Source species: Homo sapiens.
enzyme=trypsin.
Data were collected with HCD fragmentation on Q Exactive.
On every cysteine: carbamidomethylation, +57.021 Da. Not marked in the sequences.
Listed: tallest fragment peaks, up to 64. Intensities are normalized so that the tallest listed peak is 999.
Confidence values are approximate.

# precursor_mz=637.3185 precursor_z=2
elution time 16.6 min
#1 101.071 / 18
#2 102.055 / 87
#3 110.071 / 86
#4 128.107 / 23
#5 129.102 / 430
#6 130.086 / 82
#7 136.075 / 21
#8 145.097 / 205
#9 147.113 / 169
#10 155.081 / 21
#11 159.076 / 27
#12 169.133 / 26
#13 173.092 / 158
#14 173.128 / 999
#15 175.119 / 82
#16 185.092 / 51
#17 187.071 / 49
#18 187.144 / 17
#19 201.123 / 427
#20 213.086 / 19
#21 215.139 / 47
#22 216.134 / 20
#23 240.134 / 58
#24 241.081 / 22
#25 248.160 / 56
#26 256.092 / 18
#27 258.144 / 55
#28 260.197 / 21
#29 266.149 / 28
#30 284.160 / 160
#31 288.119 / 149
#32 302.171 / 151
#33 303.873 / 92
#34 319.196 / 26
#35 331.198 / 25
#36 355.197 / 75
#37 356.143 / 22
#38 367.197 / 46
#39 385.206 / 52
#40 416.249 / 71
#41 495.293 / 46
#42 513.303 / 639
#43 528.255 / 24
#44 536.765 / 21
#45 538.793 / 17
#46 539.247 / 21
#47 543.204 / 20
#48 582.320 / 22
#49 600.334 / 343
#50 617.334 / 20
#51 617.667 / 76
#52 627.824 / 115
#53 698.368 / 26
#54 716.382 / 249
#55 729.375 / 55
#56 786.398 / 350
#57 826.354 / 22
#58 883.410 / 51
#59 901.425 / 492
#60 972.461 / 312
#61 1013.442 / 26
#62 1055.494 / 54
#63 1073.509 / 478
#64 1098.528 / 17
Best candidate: SITADGESPPATK
Match probability: 99%
PTMs: none
Chemical formula: C53H88N14O22
Theoretical neutral mass: 1272.6198 Da
Precursor error: +2.1 ppm
Intensity explained: 83%
Bond coverage: 11 of 12
Source protein: Voltage-dependent L-type calcium channel subunit alpha-1C (CACNA1C, Q13936)
Position in protein: 808-820
Precursor neutral mass: 1272.622 Da
Marked peaks:
#1 101.071 / 18 = ?
#2 102.055 / 87 = imm(E)
#3 110.071 / 86 = ?
#4 128.107 / 23 = ?
#5 129.102 / 430 = y1-H2O
#6 130.086 / 82 = y1-NH3
#7 136.075 / 21 = ?
#8 145.097 / 205 = internal TA-CO
#9 147.113 / 169 = y1
#10 155.081 / 21 = internal TA-H2O
#11 159.076 / 27 = internal AD-CO
#12 169.133 / 26 = ?
#13 173.092 / 158 = internal TA
#14 173.128 / 999 = a2
#15 175.119 / 82 = ?
#16 185.092 / 51 = internal SP
#17 187.071 / 49 = internal AD
#18 187.144 / 17 = internal IT-CO
#19 201.123 / 427 = b2
#20 213.086 / 19 = ?
#21 215.139 / 47 = internal IT
#22 216.134 / 20 = ?
#23 240.134 / 58 = ?
#24 241.081 / 22 = ?
#25 248.160 / 56 = y2
#26 256.092 / 18 = ?
#27 258.144 / 55 = ?
#28 260.197 / 21 = ?
#29 266.149 / 28 = internal PPA
#30 284.160 / 160 = b3-H2O
#31 288.119 / 149 = internal TAD
#32 302.171 / 151 = b3
#33 303.873 / 92 = ?
#34 319.196 / 26 = y3
#35 331.198 / 25 = ?
#36 355.197 / 75 = b4-H2O
#37 356.143 / 22 = ?
#38 367.197 / 46 = internal PPAT
#39 385.206 / 52 = ?
#40 416.249 / 71 = y4
#41 495.293 / 46 = y5-H2O
#42 513.303 / 639 = y5
#43 528.255 / 24 = y11-H2O++
#44 536.765 / 21 = ?
#45 538.793 / 17 = ?
#46 539.247 / 21 = ?
#47 543.204 / 20 = ?
#48 582.320 / 22 = y6-H2O
#49 600.334 / 343 = y6
#50 617.334 / 20 = ?
#51 617.667 / 76 = ?
#52 627.824 / 115 = ?
#53 698.368 / 26 = ?
#54 716.382 / 249 = ?
#55 729.375 / 55 = y7
#56 786.398 / 350 = y8
#57 826.354 / 22 = ?
#58 883.410 / 51 = y9-H2O
#59 901.425 / 492 = y9
#60 972.461 / 312 = y10
#61 1013.442 / 26 = ?
#62 1055.494 / 54 = y11-H2O
#63 1073.509 / 478 = y11
#64 1098.528 / 17 = ?